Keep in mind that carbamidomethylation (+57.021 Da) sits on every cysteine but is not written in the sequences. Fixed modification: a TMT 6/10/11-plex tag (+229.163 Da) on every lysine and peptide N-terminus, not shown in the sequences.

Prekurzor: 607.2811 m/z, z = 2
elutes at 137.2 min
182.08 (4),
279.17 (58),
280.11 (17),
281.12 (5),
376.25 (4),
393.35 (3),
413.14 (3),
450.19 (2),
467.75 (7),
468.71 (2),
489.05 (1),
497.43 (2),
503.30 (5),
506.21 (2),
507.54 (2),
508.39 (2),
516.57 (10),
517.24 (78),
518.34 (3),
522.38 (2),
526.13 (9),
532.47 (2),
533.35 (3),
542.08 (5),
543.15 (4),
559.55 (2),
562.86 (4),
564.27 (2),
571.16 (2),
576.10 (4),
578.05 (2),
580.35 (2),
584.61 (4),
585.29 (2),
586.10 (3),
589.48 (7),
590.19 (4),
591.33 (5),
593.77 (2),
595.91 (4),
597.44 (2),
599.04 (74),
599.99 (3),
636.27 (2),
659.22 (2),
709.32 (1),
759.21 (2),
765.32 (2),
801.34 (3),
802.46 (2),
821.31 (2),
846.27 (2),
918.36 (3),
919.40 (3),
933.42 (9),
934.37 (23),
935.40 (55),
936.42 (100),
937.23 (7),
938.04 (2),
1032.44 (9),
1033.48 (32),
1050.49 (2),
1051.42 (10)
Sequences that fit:
* FEEEGNPY (0.95)
Modifications: only the fixed ones | Precursor error: -2.1 ppm | Bond coverage: 4 of 7 | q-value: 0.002 | Source protein: Methylcrotonoyl-CoA carboxylase beta chain, mitochondrial (Mccc2, Q5XIT9) | Residues: 513-520 | Species: Rattus norvegicus | Observed mass: 1212.548 Da
Fragment ions:
| m/z | ion |
|---|---|
| 182.08 | y1 |
| 279.17 | y2 |
| 376.25 | y3-NH3 |
| 393.35 | y3 |
| 450.19 | y4 |
| 821.31 | b5 |
| 918.36 | b6-NH3 |
| 935.40 | b6 |
| 1032.44 | b7 |

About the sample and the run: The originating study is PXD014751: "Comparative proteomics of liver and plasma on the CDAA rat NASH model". The biological material was derived from Rattus norvegicus. Sample conditions: strain: Han Wistar (RjHan:WI); time: 12 weeks on diet; diet: CDAA and CSAA animals mixed in one TMT plex. Digestion protease: trypsin. Acquired on Orbitrap Fusion Lumos with CID. Fragment m/z values are accurate only to about 0.5.